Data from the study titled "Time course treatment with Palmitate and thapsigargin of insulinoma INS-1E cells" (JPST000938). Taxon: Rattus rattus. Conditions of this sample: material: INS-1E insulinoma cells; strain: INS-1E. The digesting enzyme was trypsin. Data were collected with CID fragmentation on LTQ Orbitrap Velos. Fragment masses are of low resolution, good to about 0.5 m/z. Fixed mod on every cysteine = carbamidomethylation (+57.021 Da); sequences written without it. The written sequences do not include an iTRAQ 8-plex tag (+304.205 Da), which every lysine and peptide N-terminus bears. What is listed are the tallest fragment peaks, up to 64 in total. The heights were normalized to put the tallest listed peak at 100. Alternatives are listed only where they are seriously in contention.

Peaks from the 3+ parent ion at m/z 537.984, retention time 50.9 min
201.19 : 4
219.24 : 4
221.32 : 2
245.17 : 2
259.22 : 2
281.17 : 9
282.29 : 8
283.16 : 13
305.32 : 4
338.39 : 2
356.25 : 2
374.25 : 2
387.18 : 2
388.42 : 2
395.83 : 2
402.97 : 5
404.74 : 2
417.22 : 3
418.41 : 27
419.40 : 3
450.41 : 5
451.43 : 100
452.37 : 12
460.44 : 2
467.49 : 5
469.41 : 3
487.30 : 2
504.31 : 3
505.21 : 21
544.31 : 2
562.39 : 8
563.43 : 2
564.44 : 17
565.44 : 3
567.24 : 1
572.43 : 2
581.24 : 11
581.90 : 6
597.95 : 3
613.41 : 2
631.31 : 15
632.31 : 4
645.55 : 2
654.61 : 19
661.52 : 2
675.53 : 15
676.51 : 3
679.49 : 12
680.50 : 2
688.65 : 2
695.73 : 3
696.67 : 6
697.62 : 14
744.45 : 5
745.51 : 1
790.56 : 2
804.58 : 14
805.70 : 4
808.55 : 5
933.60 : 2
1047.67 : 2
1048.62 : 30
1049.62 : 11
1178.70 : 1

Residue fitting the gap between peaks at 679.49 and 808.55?
Measured gap 129.06 versus residue mass 129.04: a match to glutamate (E).

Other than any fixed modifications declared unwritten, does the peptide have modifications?
The answer is no.

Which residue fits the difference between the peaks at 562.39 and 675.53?
The spacing comes out at 113.14. That corresponds to leucine or isoleucine (L/I), residue mass 113.08.

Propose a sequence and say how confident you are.
ISGLEEDLK
Confidence: confident, 99%

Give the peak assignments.
y1: 451.43
y2: 564.44
y2^2+: 283.16
y3: 679.49
y4: 808.55
y5^2+: 469.41
y8^2+: 597.95
b1: 418.41
b3: 562.39
b4: 675.53
b5: 804.58
b5^2+: 402.97
b6: 933.60
b6^2+: 467.49
b7: 1048.62
b8^2+: 581.24
y4-18: 790.56
y4-18^2+: 395.83
b3-18: 544.31
b8-18^2+: 572.43
b1 13C: 419.40
y1 13C: 452.37
b3 13C: 563.43
y2 13C: 565.44
b4 13C: 676.51
y3 13C: 680.50
b5 13C: 805.70
b7 13C: 1049.62

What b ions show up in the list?
b1, b3, b4, b5, b6, b7 and b8.

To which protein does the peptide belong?
Rho-associated protein kinase 2 (Rock2, Q62868, Rattus norvegicus), residues 648 to 656.